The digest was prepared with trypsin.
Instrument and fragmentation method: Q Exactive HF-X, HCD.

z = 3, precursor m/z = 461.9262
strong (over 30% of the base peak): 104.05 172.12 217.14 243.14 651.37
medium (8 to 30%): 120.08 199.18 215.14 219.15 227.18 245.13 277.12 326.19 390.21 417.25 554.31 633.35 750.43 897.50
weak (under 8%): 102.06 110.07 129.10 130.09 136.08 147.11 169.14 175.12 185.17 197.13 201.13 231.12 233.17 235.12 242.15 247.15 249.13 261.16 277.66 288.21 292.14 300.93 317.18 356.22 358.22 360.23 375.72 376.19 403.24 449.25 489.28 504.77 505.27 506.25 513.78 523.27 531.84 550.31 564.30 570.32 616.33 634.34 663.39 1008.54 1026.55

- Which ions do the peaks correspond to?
  102.06 = Imm-E | 104.05 = Imm-M | 110.07 = Imm-H | 120.08 = Imm-F | 129.10 = y1-18 | 130.09 = y1-17 | 147.11 = y1 | 169.14 = int. VP-28 | 197.13 = int. VP | 199.18 = int. LL-28 | 215.14 = int. LE-28 | 217.14 = a2 | 219.15 = int. FV-28 | 227.18 = int. LL | 235.12 = int. PH | 243.14 = int. LE | 245.13 = b2 | 247.15 = int. FV | 249.13 = int. EF-28 | 261.16 = y2 | 277.12 = int. EF | 277.66 = y5^2+ | 292.14 = int. PHG | 326.19 = y6^2+ | 356.22 = int. LLE | 358.22 = b3 | 360.23 = y3 | 375.72 = y7^2+ | 390.21 = int. LEF | 417.25 = y4 | 449.25 = y8^2+ | 489.28 = int. LEFV | 504.77 = y9-18^2+ | 505.27 = y9-17^2+ | 513.78 = y9^2+ | 554.31 = y5 | 570.32 = y10^2+ | 616.33 = b5-18 | 651.37 = y6 | 750.43 = y7 | 897.50 = y8 | 1008.54 = y9-18 | 1026.55 = y9

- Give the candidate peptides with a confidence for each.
  MLLEFVPHGVNK
Confidence in the match: 0.99

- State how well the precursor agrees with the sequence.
  Calculated m/z 461.9200 implies an error of +13.5 ppm.